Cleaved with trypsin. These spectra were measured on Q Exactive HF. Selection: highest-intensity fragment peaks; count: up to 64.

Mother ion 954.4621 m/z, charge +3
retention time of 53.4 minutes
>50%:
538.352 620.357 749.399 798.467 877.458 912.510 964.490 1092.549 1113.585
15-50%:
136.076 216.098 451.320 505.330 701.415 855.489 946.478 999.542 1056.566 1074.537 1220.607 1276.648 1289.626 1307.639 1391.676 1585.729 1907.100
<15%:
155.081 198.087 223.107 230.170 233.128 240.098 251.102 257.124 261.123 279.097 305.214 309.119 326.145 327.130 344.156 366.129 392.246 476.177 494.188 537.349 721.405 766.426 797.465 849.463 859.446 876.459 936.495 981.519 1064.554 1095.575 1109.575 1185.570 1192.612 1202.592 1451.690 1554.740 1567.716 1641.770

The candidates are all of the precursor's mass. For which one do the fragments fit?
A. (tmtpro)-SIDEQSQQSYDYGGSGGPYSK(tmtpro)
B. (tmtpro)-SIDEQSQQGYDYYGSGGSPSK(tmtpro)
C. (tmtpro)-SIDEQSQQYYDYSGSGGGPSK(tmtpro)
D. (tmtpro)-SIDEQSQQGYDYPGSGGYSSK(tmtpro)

A, i.e. (tmtpro)-SIDEQSQQSYDYGGSGGPYSK(tmtpro). Matched b and y ions per candidate: 23 for A, 11 for B, 11 for C and 11 for D.

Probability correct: 0.99
Assignments: Y immonium at 136.076 | int(GP) at 155.081 | int(QS-H2O) at 198.087 | int(QS) at 216.098 | int(SY-CO) at 223.107 | int(PY-CO) at 233.128 | int(SY) at 251.102 | int(QQ) at 257.124 | int(PY) at 261.123 | int(YD) at 279.097 | intact tag at 305.214 | int(QSQ-H2O) at 326.145 | int(QSQ) at 344.156 | int(SYD) at 366.129 | b1 at 392.246 | y1 at 451.320 | int(QSYD) at 494.188 | b2 at 505.330 | y2 at 538.352 | b3 at 620.357 | y3 at 701.415 | a4 at 721.405 | b4 at 749.399 | y4 at 798.467 | a5 at 849.463 | y5 at 855.489 | b5-H2O at 859.446 | b5 at 877.458 | y6 at 912.510 | a6 at 936.495 | b6-H2O at 946.478 | b6 at 964.490 | y7 at 999.542 | y8 at 1056.566 | a7 at 1064.554 | b7-H2O at 1074.537 | b7 at 1092.549 | y9-H2O at 1095.575 | y9 at 1113.585 | a8 at 1192.612 | b8-H2O at 1202.592 | b8 at 1220.607 | y10 at 1276.648 | b9-H2O at 1289.626 | b9 at 1307.639 | y11 at 1391.676 | y12 at 1554.740 | b11-H2O at 1567.716 | b11 at 1585.729 | y13 at 1641.770